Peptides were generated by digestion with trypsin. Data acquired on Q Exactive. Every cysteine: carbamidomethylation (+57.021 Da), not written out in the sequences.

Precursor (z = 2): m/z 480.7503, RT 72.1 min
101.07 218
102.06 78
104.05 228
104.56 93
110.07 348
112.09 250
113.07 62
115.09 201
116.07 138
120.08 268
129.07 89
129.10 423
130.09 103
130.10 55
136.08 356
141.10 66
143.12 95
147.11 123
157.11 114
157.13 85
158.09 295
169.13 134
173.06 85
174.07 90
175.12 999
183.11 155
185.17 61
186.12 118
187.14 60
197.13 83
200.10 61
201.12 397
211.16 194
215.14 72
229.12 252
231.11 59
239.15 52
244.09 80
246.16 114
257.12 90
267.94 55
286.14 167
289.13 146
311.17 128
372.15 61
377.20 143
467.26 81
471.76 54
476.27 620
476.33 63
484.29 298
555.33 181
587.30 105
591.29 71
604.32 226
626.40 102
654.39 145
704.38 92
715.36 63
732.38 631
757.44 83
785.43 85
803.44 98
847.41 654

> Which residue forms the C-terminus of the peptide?
R (arginine).

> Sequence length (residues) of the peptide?
9 residues in total.

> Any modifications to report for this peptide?
Negative.

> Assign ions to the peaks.
175.12 = y1, 246.16 = y2, 377.20 = y3, 476.27 = y4, 604.32 = y5, 732.38 = y7, 847.41 = y8, 229.12 = b2, 286.14 = b3, 157.11 = y1-18, 158.09 = y1-17, 587.30 = y5-17, 201.12 = a2, 129.07 = int GA, 173.06 = int DG, 200.10 = int AQ, 231.11 = int VM, 244.09 = int DGA, 257.12 = int GAQ, 372.15 = int DGAQ, 101.07 = imm(Q), 104.05 = imm(M), 112.09 = imm(R-17)

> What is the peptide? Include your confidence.
IDGAQVMAR
Match probability: 0.99
Probably co-isolated: RVLDAVMR [z=2] - 484.29 = b4, 555.33 = b5, 591.29 = y5, 654.39 = b6, 704.38 = y6, 785.43 = b7, 803.44 = y7